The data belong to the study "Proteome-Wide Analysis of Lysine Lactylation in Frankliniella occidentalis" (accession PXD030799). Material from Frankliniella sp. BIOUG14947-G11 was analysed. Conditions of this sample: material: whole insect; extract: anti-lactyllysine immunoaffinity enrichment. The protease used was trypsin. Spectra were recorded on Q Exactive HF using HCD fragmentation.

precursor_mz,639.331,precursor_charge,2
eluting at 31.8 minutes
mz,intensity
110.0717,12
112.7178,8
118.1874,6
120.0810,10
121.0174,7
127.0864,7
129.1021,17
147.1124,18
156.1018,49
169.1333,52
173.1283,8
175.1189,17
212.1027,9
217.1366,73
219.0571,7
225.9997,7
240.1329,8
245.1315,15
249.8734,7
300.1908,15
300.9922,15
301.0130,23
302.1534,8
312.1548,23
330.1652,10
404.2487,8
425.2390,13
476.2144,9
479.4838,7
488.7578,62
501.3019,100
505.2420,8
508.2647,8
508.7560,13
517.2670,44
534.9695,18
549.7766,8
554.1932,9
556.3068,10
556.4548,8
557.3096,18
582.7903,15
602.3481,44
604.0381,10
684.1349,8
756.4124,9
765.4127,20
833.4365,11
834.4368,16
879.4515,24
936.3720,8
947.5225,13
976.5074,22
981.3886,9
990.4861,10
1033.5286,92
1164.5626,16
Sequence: IMGPNYTPGK(+72.02)K
Assignment confidence: probable
Could also be: -
Mods: lactylation on K10
Elemental formula: C57H92N14O17S
Theoretical neutral mass: 1276.6486 Da
Matched intensity: 56%
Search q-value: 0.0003
From protein: Translation elongation factor 2 (LOC113213389, A0A6J1T4J1)
Measured neutral mass: 1276.647 Da
Labelled peaks: 129.1021 [y1-H2O], 147.1124 [y1], 212.1027 [internal PN], 217.1366 [a2], 245.1315 [b2], 302.1534 [b3], 404.2487 [y3], 476.2144 [internal PNYT], 488.7578 [y8^2+], 501.3019 [y4], 508.2647 [y9-H2O^2+], 508.7560 [y9-NH3^2+], 517.2670 [y9^2+], 582.7903 [y10^2+], 602.3481 [y5], 765.4127 [y6], 879.4515 [y7], 976.5074 [y8], 1033.5286 [y9], 1164.5626 [y10]